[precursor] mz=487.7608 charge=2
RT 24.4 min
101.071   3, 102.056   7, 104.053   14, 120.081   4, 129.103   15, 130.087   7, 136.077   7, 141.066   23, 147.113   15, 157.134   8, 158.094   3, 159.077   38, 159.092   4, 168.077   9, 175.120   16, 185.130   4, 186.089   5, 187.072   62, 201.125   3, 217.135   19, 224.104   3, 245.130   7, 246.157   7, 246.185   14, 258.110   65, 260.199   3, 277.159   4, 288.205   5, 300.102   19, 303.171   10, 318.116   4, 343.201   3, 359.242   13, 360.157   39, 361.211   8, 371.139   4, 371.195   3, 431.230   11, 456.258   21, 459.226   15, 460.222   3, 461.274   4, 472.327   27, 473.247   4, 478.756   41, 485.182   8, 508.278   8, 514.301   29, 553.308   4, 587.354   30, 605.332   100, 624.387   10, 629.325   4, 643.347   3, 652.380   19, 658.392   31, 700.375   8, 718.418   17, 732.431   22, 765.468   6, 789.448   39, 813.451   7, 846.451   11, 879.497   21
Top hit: QGMADLLAR 0.99
Elemental formula: C40H71N13O13S; Organism: Acididesulfobacillus acetoxydans; Measured neutral mass: 973.507 Da
Explained peaks: {"y1": 175.120, "y2": 246.157, "y3": 359.242, "y4": 472.327, "y5": 587.354, "y6": 658.392, "y8": 846.451, "b2": 186.089, "b2-H2O": 168.077, "b3-NH3": 300.102, "b4-NH3": 371.139, "b5-H2O": 485.182, "a1": 101.071, "a2": 158.094, "prec-H2O²⁺": 478.756, "int. MAD": 318.116, "imm. M": 104.053}

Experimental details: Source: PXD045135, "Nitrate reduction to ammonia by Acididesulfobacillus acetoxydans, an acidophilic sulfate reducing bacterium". This one is from Acididesulfobacillus acetoxydans. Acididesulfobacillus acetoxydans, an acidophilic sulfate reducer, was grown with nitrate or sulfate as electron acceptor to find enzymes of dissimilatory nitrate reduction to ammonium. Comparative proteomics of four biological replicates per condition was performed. Proteins were digested with trypsin. How were the spectra acquired? On Orbitrap Exploris 480, using HCD.